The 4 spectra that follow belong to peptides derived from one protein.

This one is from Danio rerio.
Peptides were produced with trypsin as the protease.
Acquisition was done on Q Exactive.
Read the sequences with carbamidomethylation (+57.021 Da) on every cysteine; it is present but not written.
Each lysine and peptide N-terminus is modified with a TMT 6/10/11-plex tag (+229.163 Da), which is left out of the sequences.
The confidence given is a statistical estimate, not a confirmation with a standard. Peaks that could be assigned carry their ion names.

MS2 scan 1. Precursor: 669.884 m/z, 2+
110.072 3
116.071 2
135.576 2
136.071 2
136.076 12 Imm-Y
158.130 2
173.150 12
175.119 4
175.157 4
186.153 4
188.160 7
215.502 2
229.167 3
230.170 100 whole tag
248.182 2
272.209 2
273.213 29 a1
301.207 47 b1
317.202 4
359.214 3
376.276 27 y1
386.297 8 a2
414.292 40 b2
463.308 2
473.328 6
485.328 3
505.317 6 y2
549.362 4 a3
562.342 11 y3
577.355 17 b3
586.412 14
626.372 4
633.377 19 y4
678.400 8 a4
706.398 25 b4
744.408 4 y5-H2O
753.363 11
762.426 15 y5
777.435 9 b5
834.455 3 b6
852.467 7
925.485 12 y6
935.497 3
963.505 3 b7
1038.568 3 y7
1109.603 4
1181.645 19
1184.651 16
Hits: {"ALYEAGEK": "near certain"}

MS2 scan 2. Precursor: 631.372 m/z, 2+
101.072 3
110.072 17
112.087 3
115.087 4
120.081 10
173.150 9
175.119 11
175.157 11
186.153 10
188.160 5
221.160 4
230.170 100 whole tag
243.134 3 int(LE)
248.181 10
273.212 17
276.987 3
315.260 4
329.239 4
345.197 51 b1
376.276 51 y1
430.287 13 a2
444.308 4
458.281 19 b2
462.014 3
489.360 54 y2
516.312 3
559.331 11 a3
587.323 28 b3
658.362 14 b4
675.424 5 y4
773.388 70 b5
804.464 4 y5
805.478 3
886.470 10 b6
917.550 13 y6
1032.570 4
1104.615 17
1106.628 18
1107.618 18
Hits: {"DLEADIK": "near certain"}

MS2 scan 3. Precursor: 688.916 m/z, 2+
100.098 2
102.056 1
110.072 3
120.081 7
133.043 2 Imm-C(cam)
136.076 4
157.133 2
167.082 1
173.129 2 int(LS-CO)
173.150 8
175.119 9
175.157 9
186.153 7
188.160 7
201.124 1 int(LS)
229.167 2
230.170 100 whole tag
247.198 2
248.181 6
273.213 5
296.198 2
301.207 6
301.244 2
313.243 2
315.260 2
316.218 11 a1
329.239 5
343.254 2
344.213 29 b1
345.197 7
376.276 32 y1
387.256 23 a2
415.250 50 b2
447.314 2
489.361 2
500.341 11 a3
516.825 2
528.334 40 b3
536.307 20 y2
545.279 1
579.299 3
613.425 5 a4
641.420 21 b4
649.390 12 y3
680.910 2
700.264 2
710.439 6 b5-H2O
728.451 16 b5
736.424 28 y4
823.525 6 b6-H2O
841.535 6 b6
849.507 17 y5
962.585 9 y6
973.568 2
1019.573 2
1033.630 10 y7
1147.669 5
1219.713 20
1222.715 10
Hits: {"NALLSLCK": "near certain"}

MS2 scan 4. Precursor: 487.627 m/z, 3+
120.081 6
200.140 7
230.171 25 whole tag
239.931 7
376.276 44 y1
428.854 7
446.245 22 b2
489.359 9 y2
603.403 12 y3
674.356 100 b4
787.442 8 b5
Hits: {"SEIDLANIK": "near certain"}

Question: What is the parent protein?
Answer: Annexin A1a isoform X1 (anxa1a, A0A8M3AS99).

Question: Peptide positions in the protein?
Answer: DLEADIK (158-164), NALLSLCK (173-180), ALYEAGEK (200-207), SEIDLANIK (299-307).

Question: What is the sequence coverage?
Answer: The peptides include 32 of the 340 residues of the protein (9%).